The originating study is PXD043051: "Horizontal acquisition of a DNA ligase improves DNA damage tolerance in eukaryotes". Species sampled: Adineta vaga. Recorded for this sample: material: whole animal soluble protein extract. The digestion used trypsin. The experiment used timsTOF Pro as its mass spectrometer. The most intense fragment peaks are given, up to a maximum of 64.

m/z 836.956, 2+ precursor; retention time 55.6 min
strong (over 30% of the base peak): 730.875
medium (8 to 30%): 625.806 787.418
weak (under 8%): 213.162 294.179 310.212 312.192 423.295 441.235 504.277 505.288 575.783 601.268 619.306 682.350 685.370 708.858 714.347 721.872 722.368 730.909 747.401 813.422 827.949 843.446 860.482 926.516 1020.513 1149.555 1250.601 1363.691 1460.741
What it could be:
- VLPLTEC[Carbamidomethyl]LKDTVER - 0.99
Mods: carbamidomethylation on C7
Calculated monoisotopic mass: 1671.8866 Da
Bond coverage: 11 of 13
Annotated peaks:
- b2, 213.162
- internal PLT-H2O, 294.179
- b3, 310.212
- internal PLT, 312.192
- b4, 423.295
- internal PLTE, 441.235
- y4, 504.277
- internal PLTEC[Carbamidomethyl], 601.268
- y5, 619.306
- y10++, 625.806
- y11++, 682.350
- b12++, 685.370
- internal PLTEC[Carbamidomethyl]L, 714.347
- y12-H2O++, 721.872
- y12-NH3++, 722.368
- y12++, 730.875
- y6, 747.401
- y13++, 787.418
- b7, 813.422
- p-H2O++, 827.949
- y7, 860.482
- y8, 1020.513
- y9, 1149.555
- y10, 1250.601
- y11, 1363.691
- y12, 1460.741